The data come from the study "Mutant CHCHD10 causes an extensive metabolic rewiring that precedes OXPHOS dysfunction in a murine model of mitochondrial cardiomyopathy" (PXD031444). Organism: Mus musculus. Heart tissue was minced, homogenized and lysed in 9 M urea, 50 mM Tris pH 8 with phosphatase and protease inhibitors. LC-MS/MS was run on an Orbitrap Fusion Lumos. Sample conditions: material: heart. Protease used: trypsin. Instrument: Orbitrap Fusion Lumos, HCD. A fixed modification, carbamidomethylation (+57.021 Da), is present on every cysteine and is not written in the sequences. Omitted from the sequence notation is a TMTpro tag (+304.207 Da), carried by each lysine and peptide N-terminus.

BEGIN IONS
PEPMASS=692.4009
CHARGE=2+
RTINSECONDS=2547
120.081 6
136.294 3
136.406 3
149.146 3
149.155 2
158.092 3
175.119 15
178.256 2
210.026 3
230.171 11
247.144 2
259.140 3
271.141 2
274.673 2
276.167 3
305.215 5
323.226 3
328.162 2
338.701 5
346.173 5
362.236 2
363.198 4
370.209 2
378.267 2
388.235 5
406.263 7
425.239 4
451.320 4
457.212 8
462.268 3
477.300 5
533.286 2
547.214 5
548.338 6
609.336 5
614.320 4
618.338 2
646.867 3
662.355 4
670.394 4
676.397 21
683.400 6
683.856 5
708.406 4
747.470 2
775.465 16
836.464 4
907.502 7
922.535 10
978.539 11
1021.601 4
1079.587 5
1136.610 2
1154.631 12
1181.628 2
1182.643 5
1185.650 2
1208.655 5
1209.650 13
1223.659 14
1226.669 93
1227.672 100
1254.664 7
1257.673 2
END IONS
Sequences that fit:
  TAAQVFVSTR - 99%
Modifications: only the fixed ones; Formula: C55[13C]7H103N15[15N]2O18; Precursor mass error: +2.2 ppm; Bond coverage: 9 of 9; From protein: Dimethylaniline monooxygenase [N-oxide-forming] 2 (Fmo2, Q8K2I3); Measured neutral mass: 1382.787 Da
Explained peaks: {"y1": 175.119, "y2": 276.167, "y3": 363.198, "y4": 462.268, "y5": 609.336, "y6": 708.406, "y7": 836.464, "y8": 907.502, "y9": 978.539, "b1": 406.263, "b2": 477.300, "b3": 548.338, "b4": 676.397, "b5": 775.465, "b6": 922.535, "b7": 1021.601, "y1-NH3": 158.092, "y2-NH3": 259.140, "y3-NH3": 346.173, "a1": 378.267, "a5": 747.470, "precursor-H2O++": 683.400, "int. AAQ": 271.141, "int. AAQV": 370.209, "immonium F": 120.081, "cleaved tag": 305.215}